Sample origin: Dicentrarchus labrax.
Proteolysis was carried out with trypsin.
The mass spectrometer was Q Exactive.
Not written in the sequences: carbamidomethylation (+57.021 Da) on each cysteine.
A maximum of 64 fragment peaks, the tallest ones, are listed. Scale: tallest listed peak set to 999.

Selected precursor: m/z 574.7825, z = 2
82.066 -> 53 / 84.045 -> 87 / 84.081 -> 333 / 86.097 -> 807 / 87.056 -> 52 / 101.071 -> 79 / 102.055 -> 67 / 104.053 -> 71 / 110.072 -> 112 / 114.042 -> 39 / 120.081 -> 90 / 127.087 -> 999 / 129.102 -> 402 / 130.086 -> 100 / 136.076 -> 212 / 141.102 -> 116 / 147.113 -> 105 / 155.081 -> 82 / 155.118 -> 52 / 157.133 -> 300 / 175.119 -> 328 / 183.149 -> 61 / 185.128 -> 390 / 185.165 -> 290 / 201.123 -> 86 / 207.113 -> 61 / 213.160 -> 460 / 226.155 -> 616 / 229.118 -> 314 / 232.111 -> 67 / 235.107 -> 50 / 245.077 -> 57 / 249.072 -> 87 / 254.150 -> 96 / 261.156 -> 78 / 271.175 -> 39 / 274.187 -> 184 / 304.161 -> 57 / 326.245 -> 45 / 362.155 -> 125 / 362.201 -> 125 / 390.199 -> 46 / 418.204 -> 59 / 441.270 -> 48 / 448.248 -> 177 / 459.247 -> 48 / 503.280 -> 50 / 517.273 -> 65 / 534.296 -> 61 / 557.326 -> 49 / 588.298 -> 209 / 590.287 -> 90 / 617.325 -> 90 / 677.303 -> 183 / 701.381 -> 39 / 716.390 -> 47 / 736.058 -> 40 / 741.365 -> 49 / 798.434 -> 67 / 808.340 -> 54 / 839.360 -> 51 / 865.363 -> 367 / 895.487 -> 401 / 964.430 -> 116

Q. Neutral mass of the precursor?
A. A neutral mass of 1147.550 Da follows from (m/z − 1.00728) × 2.

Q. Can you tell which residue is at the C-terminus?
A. Arginine (R)

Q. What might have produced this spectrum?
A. ALVGMCVNER
Conf.: almost certain

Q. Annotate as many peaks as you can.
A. 84.045 -> immonium E-H2O; 86.097 -> immonium L/I; 87.056 -> immonium N; 102.055 -> immonium E; 104.053 -> immonium M; 157.133 -> a2; 175.119 -> y1; 185.128 -> b2; 304.161 -> y2; 418.204 -> y3; 517.273 -> y4; 677.303 -> y5; 808.340 -> y6; 865.363 -> y7; 964.430 -> y8

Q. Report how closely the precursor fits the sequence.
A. The error is +2.3 ppm relative to the theoretical m/z of 574.7812.

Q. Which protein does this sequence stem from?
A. peptidylprolyl isomerase (fkbp9, A0A8C4GWG6), residues 117 to 126.